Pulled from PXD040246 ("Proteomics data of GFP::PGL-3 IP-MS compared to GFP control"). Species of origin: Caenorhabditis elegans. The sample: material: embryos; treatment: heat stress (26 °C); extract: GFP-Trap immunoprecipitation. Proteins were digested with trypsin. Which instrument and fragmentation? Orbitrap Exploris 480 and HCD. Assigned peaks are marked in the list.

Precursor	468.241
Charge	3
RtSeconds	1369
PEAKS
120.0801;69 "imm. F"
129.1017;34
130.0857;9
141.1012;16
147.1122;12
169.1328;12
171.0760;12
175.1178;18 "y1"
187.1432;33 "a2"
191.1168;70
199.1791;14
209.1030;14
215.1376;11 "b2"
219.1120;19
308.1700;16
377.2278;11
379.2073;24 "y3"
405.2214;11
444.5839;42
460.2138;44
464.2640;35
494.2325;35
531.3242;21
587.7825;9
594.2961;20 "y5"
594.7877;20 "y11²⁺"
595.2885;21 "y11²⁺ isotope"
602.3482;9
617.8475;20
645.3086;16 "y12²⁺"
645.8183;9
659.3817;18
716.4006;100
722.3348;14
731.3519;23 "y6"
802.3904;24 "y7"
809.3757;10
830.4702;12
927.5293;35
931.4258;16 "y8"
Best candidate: ITGSLEAHTNGFR (secure)
Modified residues: none
Calculated monoisotopic mass: 1401.7001 Da
Share of listed intensity explained: 31%
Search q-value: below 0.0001
Species: Caenorhabditis elegans
Precursor neutral mass: 1401.701 Da
Order not fixed by the main ion series: G3-L5, T9-N10, G11-F12